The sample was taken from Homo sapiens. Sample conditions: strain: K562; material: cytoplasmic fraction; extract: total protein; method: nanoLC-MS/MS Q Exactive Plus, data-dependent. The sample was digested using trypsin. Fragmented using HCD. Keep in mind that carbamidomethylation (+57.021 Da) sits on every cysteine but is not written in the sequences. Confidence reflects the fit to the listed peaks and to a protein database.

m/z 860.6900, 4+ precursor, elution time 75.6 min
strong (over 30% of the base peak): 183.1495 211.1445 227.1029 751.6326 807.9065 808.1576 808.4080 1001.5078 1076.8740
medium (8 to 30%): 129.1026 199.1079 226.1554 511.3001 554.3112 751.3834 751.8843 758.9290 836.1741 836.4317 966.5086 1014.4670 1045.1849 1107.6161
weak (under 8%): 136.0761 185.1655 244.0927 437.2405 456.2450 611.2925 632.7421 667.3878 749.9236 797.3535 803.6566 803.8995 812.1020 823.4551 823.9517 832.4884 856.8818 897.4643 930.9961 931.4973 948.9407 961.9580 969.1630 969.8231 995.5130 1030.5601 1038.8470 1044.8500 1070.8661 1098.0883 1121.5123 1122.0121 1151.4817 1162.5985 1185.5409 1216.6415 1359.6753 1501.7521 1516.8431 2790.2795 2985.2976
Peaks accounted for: {"511.3001": "y5", "1107.6161": "y11", "554.3112": "y11(2+)", "1516.8431": "y15", "758.9290": "y15(2+)", "823.4551": "y16(2+)", "930.9961": "y18(2+)", "966.5086": "y19(2+)", "1030.5601": "y20(2+)", "1216.6415": "y24(2+)", "969.1630": "y28(3+)", "1501.7521": "y29(2+)", "1001.5078": "y29(3+)", "1076.8740": "y31(3+)", "807.9065": "y31(4+)", "836.1741": "y32(4+)", "211.1445": "b2", "437.2405": "b4", "961.9580": "b18(2+)", "749.9236": "y15-H2O(2+)", "183.1495": "a2", "199.1079": "int. PE-CO", "226.1554": "int. PK", "227.1029": "int. PE", "808.1576": "y31(4+) isotope", "808.4080": "y31(4+) 2nd isotope", "823.9517": "y16(2+) isotope", "836.4317": "y32(4+) isotope", "931.4973": "y18(2+) isotope"}
Call: PLPEPSEQEGESVKASQEPSPKPGTEVIPAAPR picked at isotope +1
Assignment confidence: very likely, 90%
Modifications: none; Monoisotopic mass: 3437.7314 Da; Explained intensity: 78%; Protein's organism: Homo sapiens; Observed mass: 3438.731 Da (M+1 peak); Order not fixed by the main ion series: P3-E4, S6-E9, G10-V13, S16-Q17, P19-K22, P23-I28, P29-R33